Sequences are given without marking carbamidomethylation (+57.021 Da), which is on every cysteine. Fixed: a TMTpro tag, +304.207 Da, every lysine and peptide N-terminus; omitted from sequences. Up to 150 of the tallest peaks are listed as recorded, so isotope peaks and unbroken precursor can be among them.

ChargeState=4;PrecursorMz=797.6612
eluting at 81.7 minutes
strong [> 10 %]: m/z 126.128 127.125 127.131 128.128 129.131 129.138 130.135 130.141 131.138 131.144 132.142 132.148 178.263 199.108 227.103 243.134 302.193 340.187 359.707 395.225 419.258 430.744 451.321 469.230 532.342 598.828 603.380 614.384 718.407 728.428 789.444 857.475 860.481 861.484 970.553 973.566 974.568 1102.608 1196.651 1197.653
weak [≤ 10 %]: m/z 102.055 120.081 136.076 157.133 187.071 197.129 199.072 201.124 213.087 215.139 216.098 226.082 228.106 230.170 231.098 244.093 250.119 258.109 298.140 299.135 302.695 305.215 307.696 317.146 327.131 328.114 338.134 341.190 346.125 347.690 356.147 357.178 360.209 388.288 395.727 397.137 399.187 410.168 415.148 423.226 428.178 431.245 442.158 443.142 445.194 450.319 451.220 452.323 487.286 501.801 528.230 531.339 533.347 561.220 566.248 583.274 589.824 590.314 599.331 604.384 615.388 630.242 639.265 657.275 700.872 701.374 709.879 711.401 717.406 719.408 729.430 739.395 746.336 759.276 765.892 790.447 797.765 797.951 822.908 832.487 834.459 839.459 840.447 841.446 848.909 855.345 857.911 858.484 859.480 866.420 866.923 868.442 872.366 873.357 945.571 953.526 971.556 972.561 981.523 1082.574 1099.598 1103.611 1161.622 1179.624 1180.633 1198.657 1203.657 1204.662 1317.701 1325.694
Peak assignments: 860.481 [b6+], 451.321 [y1+], 718.407 [b4+], 789.444 [b5+], 973.566 [b7+], 728.428 [y3+], 614.384 [y2+], 1196.651 [y7+], 227.103 [int EP], 861.484 [b6+ iso1], 1102.608 [b8+], 532.342 [b2+], 126.128 [reporter ion], 857.475 [y4+], 129.131 [reporter ion], 130.135 [reporter ion], 129.138 [reporter ion], 243.134 [int IE], 340.187 [int LEP], 598.828 [y7++], 199.108 [int EP-CO], 127.131 [reporter ion], 127.125 [reporter ion], 131.144 [reporter ion], 1197.653 [y7+ iso1], 130.141 [reporter ion], 970.553 [y5+], 974.568 [b7+ iso1], 128.128 [reporter ion], 132.142 [reporter ion], 131.138 [reporter ion], 132.148 [reporter ion], 469.230 [int LEPE], 419.258 [b1+], 603.380 [b3+], 840.447 [y4-NH3+], 790.447 [b5+ iso1], 719.408 [b4+ iso1], 136.076 [Y immonium], 711.401 [y3-NH3+], 216.098 [int TN], 452.323 [y1+ iso1], 615.388 [y2+ iso1], 1103.611 [b8+ iso1], 729.430 [y3+ iso1], 102.055 [E immonium], 1203.657 [b9+], 215.139 [int IE-CO], 599.331 [y7++ iso1], 1179.624 [y7-NH3+], 305.215 [intact tag], 187.071 [int AD], 213.087 [int ET-H2O], 338.134 [int EPE-H2O], 858.484 [y4+ iso1], 590.314 [y7-NH3++], 1204.662 [b9+ iso1], 583.274 [int PELEN], 746.336 [int PELENY], 832.487 [a6+], 231.098 [int ET], 1325.694 [y8+], 953.526 [y5-NH3+], 839.459 [y4-H2O+], 1317.701 [b10+], 317.146 [int TNT], 328.114 [int TED-H2O], 346.125 [int TED], 1180.633 [y7-NH3+ iso1], 971.556 [y5+ iso1], 533.347 [b2+ iso1], 299.135 [int TNT-H2O], 228.106 [int EP iso1], 841.446 [y4-NH3+ iso1], 1198.657 [y7+ iso2], 356.147 [int EPE], 945.571 [a7+], 445.194 [int EDSL], 1099.598 [y6+], 604.384 [b3+ iso1], 357.178 [int LEN], 226.082 [int EN-H2O], 244.093 [int EN], 1082.574 [y6-NH3+], 589.824 [y7-H2O++], 307.696 [y2++], 972.561 [y5+ iso2], 201.124 [int SL], 258.109 [int ADA], 341.190 [int LEP iso1]
Top candidate: NLADAAIETNTEDSLEPELENYK
Assignment confidence: confident, 99%
Modified residues: only the fixed ones | Formula: C125[13C]14H221N29[15N]4O51 | Calculated mass: 3186.6065 Da | Precursor error: +2.9 ppm | Backbone bonds with an ion: 18 of 22 | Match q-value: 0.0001 | Neutral mass: 3186.616 Da

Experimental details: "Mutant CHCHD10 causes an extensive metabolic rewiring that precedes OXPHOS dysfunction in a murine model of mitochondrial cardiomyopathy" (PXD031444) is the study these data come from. Taxonomy: Mus musculus. Recorded for this sample: material: heart. The proteins were cleaved with trypsin. The fragmentation method was HCD, and the measurements were made on Orbitrap Fusion Lumos.